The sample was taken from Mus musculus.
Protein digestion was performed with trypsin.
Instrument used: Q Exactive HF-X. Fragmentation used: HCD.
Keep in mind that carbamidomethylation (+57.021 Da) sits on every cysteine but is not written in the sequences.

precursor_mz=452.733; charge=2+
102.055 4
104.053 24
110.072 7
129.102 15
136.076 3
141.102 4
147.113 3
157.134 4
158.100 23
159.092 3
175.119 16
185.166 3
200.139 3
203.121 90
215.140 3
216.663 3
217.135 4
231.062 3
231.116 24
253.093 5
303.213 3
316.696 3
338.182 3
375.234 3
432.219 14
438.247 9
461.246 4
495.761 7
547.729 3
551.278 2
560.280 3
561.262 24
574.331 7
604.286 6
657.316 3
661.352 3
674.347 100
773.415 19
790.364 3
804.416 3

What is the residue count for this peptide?
A total of 7 residues.

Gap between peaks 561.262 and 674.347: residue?
Difference 113.085, in line with leucine or isoleucine (L/I) (residue mass 113.084).

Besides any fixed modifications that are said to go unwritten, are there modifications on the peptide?
No modifications to list.

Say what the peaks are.
- 175.12: y(1)
- 432.22: y(3)
- 561.26: y(4)
- 674.35: y(5)
- 773.42: y(6)
- 231.12: b(2)
- 657.32: y(5)-NH3
- 203.12: a(2)
- 102.06: immonium E
- 104.05: immonium M

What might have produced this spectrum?
MVLEQER - almost certain, 99%

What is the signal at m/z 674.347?
m/z: 674.347 | Ion: y(5) | Description: the last 5 residues (LEQER), charge 1+

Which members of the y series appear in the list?
y1, y3, y4, y5 and y6.